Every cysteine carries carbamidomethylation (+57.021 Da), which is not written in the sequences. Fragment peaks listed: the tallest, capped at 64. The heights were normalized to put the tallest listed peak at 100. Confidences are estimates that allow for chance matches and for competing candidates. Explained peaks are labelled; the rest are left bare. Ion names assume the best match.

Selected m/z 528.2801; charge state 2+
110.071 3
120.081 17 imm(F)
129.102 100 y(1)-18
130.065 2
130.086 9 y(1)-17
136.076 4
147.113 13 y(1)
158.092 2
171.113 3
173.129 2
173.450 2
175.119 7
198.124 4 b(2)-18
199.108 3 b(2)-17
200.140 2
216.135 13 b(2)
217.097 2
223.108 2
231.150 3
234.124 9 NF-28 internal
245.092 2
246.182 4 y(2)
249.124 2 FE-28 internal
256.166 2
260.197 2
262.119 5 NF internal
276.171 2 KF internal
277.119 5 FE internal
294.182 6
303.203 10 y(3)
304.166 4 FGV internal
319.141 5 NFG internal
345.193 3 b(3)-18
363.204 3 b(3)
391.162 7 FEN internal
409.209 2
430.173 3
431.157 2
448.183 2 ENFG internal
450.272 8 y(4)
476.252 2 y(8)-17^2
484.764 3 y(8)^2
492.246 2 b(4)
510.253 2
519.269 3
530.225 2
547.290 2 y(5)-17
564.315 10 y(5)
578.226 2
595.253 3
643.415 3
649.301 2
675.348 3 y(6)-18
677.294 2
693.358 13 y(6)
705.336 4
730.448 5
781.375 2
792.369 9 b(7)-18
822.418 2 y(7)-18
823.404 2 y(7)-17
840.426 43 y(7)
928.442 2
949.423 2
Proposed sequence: SKFENFGVK (99%)
PTMs: none | Chemical formula: C49H74N12O14 | Matched intensity: 79% | Cleavages seen: 8 of 8 | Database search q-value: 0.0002 | Source protein: Ribonuclease J (rnj, D5RD58) | Position in protein: 156-164 | Protein's organism: Fusobacterium nucleatum | Precursor neutral mass: 1054.546 Da | Residues the ladder does not order: none

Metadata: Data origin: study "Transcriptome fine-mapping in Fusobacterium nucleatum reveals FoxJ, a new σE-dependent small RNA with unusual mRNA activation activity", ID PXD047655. The sample derives from Fusobacterium nucleatum subsp. nucleatum ATCC 23726. Experimental condition: strain: ATCC 23726; material: cells; genome: NZ_CP028109.1. The proteins had been digested by trypsin. MS/MS on Orbitrap Fusion, fragmentation by HCD.